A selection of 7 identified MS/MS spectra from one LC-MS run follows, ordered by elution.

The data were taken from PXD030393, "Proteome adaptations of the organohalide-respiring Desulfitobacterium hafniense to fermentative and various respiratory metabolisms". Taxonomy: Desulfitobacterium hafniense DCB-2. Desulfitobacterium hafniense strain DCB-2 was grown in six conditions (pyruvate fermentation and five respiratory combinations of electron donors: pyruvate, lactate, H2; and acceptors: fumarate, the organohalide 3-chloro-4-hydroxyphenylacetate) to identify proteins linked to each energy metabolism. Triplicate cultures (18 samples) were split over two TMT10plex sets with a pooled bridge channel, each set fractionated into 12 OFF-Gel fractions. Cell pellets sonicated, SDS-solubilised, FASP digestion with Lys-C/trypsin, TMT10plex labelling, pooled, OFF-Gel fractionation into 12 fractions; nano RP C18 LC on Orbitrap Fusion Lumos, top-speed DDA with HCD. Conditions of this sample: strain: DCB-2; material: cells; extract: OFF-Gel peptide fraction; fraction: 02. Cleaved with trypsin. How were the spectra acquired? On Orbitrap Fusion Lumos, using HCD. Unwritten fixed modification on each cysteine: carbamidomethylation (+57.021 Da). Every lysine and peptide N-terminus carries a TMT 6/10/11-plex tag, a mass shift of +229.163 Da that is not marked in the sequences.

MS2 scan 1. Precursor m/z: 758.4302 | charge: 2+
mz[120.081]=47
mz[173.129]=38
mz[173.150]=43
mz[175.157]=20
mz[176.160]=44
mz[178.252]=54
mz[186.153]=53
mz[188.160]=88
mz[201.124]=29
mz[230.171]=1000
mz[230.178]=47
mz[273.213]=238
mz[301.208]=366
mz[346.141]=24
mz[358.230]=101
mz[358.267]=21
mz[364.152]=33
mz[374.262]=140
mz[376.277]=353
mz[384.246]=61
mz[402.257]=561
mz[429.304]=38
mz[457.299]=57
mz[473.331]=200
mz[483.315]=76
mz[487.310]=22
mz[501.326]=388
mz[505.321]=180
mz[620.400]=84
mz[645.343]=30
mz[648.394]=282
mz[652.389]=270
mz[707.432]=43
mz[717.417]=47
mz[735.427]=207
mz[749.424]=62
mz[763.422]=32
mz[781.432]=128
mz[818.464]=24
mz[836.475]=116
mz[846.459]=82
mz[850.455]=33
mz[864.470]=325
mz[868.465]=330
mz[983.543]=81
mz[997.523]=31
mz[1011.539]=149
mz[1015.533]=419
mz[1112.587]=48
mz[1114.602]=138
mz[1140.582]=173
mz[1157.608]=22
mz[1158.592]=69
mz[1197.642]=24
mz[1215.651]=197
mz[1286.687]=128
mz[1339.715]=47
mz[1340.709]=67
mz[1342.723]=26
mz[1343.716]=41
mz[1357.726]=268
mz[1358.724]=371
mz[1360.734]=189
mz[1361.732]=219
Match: ATVFSEFEK (99%)
Fragment assignments: [(230.171, "whole tag"), (402.257, "b2"), (1015.533, "y6"), (501.326, "b3"), (301.208, "b1"), (376.277, "y1"), (868.465, "y5"), (864.470, "b6"), (648.394, "b4"), (652.389, "y3"), (273.213, "a1"), (735.427, "b5"), (473.331, "a3"), (1215.651, "y8"), (505.321, "y2"), (1140.582, "b8"), (1011.539, "b7"), (374.262, "a2"), (1114.602, "y7"), (781.432, "y4"), (836.475, "a6"), (620.400, "a4"), (846.459, "b6-H2O"), (983.543, "a7"), (483.315, "b3-H2O"), (749.424, "parent-H2O^2+"), (384.246, "b2-H2O"), (1112.587, "a8"), (717.417, "b5-H2O"), (120.081, "F immonium"), (707.432, "a5"), (173.129, "int. TV-CO"), (364.152, "int. FSE"), (850.455, "y5-H2O"), (763.422, "y4-H2O"), (997.523, "y6-H2O"), (201.124, "int. TV"), (346.141, "int. FSE-H2O"), (1197.642, "y8-H2O"), (487.310, "y2-H2O"), (358.267, "y1-H2O")]

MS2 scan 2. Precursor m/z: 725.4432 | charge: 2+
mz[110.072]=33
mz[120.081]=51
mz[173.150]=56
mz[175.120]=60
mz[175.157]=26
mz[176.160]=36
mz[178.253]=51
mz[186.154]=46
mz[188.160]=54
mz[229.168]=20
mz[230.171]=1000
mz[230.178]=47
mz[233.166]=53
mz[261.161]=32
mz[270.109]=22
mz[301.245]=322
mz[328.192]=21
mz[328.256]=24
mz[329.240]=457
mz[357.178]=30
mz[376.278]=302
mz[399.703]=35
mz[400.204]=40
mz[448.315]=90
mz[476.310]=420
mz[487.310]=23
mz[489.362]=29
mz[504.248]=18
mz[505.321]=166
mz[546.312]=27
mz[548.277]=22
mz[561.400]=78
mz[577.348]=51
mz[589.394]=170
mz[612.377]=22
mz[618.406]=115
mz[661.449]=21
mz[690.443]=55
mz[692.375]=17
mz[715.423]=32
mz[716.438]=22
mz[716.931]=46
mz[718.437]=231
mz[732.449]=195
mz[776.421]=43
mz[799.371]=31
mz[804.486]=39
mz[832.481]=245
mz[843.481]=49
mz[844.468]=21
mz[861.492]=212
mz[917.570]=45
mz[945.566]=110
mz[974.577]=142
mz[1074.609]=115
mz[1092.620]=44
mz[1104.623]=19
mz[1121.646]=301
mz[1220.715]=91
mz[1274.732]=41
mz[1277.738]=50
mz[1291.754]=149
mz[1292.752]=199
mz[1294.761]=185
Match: VFIENLEK (99%)
Fragment assignments: [(230.171, "whole tag"), (329.240, "b1"), (476.310, "b2"), (301.245, "a1"), (376.278, "y1"), (1121.646, "y7"), (832.481, "b5"), (718.437, "b4"), (861.492, "y5"), (732.449, "y4"), (589.394, "b3"), (505.321, "y2"), (974.577, "y6"), (618.406, "y3"), (1074.609, "b7"), (945.566, "b6"), (448.315, "a2"), (561.400, "a3"), (690.443, "a4"), (233.166, "int. FI-CO"), (120.081, "F immonium"), (843.481, "y5-H2O"), (716.931, "parent-NH3^2+"), (917.570, "a6"), (804.486, "a5"), (715.423, "y4-NH3"), (261.161, "int. FI"), (357.178, "int. IEN"), (487.310, "y2-H2O"), (716.438, "parent-H2O^2+"), (844.468, "y5-NH3"), (1104.623, "y7-NH3"), (504.248, "int. FIEN")]

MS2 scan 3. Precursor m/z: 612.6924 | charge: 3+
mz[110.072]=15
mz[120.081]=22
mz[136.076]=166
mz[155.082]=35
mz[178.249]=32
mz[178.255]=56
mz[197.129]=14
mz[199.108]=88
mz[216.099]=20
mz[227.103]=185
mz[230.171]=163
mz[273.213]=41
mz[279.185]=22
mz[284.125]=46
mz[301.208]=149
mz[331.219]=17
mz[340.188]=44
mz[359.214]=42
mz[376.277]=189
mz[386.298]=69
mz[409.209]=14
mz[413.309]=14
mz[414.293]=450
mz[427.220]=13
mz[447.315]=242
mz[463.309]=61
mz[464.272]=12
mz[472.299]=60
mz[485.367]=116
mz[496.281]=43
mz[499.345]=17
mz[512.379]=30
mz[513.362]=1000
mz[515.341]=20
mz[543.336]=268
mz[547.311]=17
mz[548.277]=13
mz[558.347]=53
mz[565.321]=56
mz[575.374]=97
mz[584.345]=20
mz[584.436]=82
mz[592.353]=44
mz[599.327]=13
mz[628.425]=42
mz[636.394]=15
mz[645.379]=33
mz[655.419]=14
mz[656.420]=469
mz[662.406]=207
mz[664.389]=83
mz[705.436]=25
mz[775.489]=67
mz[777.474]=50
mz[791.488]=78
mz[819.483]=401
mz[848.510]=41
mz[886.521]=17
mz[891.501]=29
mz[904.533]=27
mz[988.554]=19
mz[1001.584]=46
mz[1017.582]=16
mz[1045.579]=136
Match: SFTVIAPGELESK (90%)
Fragment assignments: [(376.277, "y1"), (230.171, "whole tag"), (664.389, "b4"), (463.309, "y2"), (565.321, "b3"), (777.474, "b5"), (592.353, "y3"), (848.510, "b6"), (891.501, "y6"), (705.436, "y4"), (120.081, "F immonium"), (988.554, "y7"), (547.311, "b3-H2O"), (636.394, "a4"), (464.272, "b2")]

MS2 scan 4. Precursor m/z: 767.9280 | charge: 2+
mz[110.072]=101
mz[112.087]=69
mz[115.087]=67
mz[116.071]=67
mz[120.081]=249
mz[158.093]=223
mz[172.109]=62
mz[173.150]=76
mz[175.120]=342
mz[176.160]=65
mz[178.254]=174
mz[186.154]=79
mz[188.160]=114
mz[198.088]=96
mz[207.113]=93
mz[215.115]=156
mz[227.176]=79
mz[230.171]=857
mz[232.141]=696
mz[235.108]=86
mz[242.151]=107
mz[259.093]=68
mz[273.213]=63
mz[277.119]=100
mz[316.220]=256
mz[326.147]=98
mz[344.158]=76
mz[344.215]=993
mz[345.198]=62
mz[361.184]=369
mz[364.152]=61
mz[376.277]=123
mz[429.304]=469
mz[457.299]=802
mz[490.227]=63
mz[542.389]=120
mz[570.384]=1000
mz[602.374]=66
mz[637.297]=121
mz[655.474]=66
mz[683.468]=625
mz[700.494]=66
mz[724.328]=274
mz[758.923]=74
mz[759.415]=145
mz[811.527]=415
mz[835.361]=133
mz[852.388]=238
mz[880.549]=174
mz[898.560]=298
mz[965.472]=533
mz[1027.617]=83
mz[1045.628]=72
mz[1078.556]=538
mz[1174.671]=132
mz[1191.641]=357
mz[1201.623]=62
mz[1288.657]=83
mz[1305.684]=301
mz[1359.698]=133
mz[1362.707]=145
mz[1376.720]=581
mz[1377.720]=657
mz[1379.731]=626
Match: NLLLQSFEEGR (99%)
Fragment assignments: [(570.384, "b3"), (344.215, "b1"), (230.171, "whole tag"), (457.299, "b2"), (232.141, "y2"), (683.468, "b4"), (1078.556, "y9"), (965.472, "y8"), (429.304, "a2"), (811.527, "b5"), (361.184, "y3"), (1191.641, "y10"), (175.120, "y1"), (898.560, "b6"), (724.328, "y6"), (316.220, "a1"), (120.081, "F immonium"), (852.388, "y7"), (158.093, "y1-NH3"), (880.549, "b6-H2O"), (215.115, "y2-NH3"), (759.415, "parent-NH3^2+"), (835.361, "y7-NH3"), (1174.671, "b8"), (637.297, "y5"), (542.389, "a3"), (242.151, "int. LQ"), (277.119, "int. FE"), (207.113, "int. SF-CO"), (235.108, "int. SF"), (1027.617, "b7-H2O"), (227.176, "int. LL"), (344.158, "y3-NH3"), (758.923, "parent-H2O^2+"), (1045.628, "b7"), (112.087, "R-NH3 immonium"), (259.093, "int. EE"), (655.474, "a4"), (490.227, "y4"), (364.152, "int. SFE")]

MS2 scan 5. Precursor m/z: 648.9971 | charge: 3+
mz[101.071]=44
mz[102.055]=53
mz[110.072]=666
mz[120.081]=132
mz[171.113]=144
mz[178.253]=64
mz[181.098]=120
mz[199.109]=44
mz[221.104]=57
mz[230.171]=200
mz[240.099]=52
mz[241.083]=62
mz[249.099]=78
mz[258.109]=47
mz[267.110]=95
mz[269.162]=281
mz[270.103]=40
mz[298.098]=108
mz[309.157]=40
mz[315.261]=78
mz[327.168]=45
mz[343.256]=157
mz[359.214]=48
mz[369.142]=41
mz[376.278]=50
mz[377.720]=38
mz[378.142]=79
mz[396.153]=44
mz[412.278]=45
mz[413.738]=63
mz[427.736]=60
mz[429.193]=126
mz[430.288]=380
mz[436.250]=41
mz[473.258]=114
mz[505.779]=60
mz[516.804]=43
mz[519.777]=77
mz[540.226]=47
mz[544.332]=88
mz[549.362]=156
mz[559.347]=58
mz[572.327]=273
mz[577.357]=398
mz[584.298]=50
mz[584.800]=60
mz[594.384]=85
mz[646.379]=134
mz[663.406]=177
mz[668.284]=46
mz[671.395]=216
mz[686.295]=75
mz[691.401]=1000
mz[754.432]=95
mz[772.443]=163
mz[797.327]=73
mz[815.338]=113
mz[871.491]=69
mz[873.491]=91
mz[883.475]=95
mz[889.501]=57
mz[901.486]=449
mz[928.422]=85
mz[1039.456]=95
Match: LSFNPTQLEEQCHI (99%)
Fragment assignments: [(691.401, "b4"), (110.072, "H immonium"), (577.357, "b3"), (430.288, "b2"), (269.162, "y2"), (230.171, "whole tag"), (663.406, "a4"), (343.256, "b1"), (549.362, "a3"), (171.113, "int. PT-CO"), (120.081, "F immonium"), (429.193, "y3"), (181.098, "int. PT-H2O"), (815.338, "y6"), (298.098, "int. CH"), (1039.456, "y8-NH3"), (928.422, "y7"), (315.261, "a1"), (686.295, "y5"), (797.327, "y6-H2O"), (871.491, "b6-H2O"), (559.347, "b3-H2O"), (889.501, "b6"), (102.055, "E immonium"), (240.099, "int. EQ-H2O"), (258.109, "int. EQ"), (540.226, "y4-NH3"), (668.284, "y5-H2O"), (327.168, "int. PTQ"), (412.278, "b2-H2O"), (199.109, "int. PT"), (101.071, "Q immonium"), (309.157, "int. PTQ-H2O"), (270.103, "int. CH-CO")]

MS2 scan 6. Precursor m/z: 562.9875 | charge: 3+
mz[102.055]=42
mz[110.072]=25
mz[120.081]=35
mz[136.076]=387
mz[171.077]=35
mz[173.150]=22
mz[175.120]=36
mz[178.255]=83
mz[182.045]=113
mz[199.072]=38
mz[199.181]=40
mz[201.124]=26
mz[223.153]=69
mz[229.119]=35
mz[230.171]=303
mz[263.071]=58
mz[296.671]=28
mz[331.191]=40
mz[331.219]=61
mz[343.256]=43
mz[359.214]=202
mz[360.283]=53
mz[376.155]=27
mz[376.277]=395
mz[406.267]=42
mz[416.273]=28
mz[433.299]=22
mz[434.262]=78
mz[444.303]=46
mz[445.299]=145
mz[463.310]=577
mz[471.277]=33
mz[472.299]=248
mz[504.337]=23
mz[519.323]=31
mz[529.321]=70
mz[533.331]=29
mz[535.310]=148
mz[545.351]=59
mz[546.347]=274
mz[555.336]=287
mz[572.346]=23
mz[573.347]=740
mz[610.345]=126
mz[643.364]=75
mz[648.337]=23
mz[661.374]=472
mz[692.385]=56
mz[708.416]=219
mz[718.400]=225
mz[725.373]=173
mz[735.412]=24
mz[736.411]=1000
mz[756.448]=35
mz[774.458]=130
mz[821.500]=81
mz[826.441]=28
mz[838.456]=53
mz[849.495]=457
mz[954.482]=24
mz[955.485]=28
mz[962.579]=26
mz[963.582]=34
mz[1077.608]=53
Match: ELTYLLDM(ox)SK (99%)
Fragment assignments: [(736.411, "b4"), (573.347, "b3"), (463.310, "y2"), (661.374, "y4-CH4SO"), (849.495, "b5"), (376.277, "y1"), (136.076, "Y immonium"), (230.171, "whole tag"), (555.336, "b3-H2O"), (546.347, "y3-CH4SO"), (472.299, "b2"), (718.400, "b4-H2O"), (708.416, "a4"), (359.214, "b1"), (725.373, "y4"), (445.299, "y2-H2O"), (774.458, "y5-CH4SO"), (610.345, "y3"), (821.500, "a5"), (223.153, "y2-H2O^2+"), (331.219, "a1"), (545.351, "a3"), (263.071, "int. DM(ox)"), (1077.608, "b7"), (838.456, "y5"), (444.303, "a2"), (102.055, "E immonium"), (229.119, "int. LD"), (296.671, "y3-H2O^2+"), (376.155, "int. LDM(ox)"), (201.124, "int. LD-CO"), (962.579, "b6")]

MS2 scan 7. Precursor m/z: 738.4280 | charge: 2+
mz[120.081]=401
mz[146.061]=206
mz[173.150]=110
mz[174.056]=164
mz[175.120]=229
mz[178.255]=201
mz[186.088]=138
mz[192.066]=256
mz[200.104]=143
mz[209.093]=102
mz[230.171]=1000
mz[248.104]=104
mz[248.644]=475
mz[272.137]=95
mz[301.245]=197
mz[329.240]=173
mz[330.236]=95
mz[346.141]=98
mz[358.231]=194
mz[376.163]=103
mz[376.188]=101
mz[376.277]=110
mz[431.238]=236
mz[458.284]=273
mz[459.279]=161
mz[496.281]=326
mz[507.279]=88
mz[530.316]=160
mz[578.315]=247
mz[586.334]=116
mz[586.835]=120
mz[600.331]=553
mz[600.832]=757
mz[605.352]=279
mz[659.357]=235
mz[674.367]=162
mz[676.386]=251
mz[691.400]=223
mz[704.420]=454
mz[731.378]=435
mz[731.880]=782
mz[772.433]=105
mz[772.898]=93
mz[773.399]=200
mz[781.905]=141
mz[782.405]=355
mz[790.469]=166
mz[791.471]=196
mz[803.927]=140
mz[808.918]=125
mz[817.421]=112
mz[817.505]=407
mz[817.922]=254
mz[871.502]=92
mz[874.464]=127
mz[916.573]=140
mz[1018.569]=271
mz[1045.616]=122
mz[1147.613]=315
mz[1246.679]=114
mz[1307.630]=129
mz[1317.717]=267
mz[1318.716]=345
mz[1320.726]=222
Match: VEFVLVEAANR (99%)
Fragment assignments: [(230.171, "whole tag"), (704.420, "b4"), (817.505, "b5"), (120.081, "F immonium"), (1147.613, "y10"), (605.352, "b3"), (458.284, "b2"), (1018.569, "y9"), (431.238, "y4"), (175.120, "y1"), (301.245, "a1"), (329.240, "b1"), (916.573, "b6"), (1045.616, "b7"), (772.433, "y7"), (376.188, "int. EFV"), (272.137, "y2-NH3"), (871.502, "y8")]